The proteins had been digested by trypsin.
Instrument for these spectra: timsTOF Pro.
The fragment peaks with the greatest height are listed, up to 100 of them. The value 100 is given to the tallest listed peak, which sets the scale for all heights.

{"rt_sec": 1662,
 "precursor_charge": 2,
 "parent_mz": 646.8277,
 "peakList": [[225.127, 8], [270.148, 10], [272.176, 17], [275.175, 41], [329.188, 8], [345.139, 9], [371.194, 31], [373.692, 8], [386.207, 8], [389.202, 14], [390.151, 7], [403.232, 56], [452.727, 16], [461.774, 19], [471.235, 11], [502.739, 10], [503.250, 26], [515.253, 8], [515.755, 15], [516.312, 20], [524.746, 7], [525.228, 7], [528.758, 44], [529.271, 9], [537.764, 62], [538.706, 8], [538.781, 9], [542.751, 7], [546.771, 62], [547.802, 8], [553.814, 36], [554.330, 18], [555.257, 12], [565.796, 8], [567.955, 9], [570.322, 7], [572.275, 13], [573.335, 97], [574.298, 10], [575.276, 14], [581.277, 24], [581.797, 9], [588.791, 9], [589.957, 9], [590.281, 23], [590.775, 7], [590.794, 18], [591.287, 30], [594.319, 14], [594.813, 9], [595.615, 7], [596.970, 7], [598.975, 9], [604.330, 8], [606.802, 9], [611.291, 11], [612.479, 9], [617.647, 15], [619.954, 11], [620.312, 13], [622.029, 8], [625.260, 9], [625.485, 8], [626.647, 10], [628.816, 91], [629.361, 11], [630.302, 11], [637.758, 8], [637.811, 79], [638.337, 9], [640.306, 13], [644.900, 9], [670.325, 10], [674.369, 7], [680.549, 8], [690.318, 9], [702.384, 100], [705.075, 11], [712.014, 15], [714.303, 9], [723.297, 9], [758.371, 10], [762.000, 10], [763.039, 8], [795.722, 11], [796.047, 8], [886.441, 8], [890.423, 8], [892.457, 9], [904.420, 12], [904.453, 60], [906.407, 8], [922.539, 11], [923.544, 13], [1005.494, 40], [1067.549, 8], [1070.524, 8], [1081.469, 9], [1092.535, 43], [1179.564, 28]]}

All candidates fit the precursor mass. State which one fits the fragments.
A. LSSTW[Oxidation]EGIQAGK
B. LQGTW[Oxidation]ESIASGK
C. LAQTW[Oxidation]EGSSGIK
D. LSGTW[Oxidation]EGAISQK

A, namely LSSTW[Oxidation]EGIQAGK.

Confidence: 0.90
Marked peaks: 270.15 (b(3)-H2O+), 275.18 (y(3)+), 371.19 (b(4)-H2O+), 386.21 (y(4)-NH3+), 389.20 (b(4)+), 403.23 (y(4)+), 452.73 (y(8)++), 503.25 (y(9)++), 516.31 (y(5)+), 537.76 (y(10)-H2O++), 546.77 (y(10)++), 573.34 (y(6)+), 581.28 (y(11)-H2O++), 590.28 (y(11)++), 591.29 (b(5)+), 637.81 (prec-H2O++), 702.38 (y(7)+), 886.44 (y(8)-H2O+), 890.42 (b(8)+), 904.45 (y(8)+), 1005.49 (y(9)+), 1092.54 (y(10)+), 1179.56 (y(11)+)